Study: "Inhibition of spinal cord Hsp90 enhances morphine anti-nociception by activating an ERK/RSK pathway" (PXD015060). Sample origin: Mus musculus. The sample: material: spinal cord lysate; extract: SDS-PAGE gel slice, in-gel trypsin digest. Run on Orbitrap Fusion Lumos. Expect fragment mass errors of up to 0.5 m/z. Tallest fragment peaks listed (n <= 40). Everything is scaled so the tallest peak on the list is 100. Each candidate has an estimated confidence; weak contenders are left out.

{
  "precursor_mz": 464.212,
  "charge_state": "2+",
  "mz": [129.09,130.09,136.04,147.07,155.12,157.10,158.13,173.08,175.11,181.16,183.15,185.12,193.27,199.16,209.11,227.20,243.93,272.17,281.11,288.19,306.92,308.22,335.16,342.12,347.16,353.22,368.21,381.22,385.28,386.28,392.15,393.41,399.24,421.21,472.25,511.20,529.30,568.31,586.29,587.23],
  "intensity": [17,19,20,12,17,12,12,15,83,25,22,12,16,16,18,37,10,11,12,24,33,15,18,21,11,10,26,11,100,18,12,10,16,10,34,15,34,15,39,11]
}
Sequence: [Ammonia-loss]-QDDGGSPIR 0.99
Modifications: ammonia loss on the N-terminus
Theoretical neutral mass: 926.4094 Da
Bond coverage: 7 of 8
Species: Mus musculus
Precursor neutral mass: 926.409 Da
Annotation: 385.28 [y3], 175.11 [y1], 586.29 [y6], 227.20 [b2], 472.25 [y4], 529.30 [y5], 368.21 [y3-NH3], 288.19 [y2], 342.12 [b3], 386.28 [y3 iso1], 209.11 [b2-H2O], 199.16 [a2], 568.31 [y6-H2O], 158.13 [y1-NH3], 157.10 [y1-H2O], 587.23 [y6 iso1]